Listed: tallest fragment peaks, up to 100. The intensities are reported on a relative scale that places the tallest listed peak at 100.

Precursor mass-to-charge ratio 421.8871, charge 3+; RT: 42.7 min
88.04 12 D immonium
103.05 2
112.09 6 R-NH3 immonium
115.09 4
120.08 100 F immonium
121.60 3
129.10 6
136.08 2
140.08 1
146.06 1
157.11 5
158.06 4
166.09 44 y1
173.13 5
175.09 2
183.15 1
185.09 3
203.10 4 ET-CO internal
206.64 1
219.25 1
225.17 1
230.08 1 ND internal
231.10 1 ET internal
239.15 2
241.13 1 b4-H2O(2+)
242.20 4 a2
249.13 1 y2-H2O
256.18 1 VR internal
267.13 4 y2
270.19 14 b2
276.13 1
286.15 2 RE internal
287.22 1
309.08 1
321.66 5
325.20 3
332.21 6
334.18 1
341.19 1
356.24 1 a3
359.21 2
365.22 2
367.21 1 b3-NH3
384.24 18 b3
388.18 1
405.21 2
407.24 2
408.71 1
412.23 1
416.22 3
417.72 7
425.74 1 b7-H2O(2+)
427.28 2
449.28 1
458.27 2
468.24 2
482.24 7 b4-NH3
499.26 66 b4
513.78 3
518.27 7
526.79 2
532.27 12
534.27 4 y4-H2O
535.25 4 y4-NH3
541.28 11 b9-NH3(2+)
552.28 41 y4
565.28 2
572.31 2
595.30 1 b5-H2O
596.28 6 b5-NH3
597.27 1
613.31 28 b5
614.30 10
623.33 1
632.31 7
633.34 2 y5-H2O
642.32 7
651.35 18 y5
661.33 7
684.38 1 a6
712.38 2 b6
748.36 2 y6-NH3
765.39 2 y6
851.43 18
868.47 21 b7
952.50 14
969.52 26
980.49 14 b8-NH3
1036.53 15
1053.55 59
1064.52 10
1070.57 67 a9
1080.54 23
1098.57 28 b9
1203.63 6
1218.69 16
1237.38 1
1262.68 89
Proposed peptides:
* RLNDNVRETF | 0.99
Modified residues: none; Monoisotopic mass: 1262.6367 Da; Precursor error: +2.2 ppm; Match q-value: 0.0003

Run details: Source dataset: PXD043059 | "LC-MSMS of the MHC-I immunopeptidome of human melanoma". This sample is of Homo sapiens origin. Conditions of this sample: extract: MHC class I immunoprecipitated peptides. Digestion: none; peptides measured without protease treatment. The instrument used was orbitrap.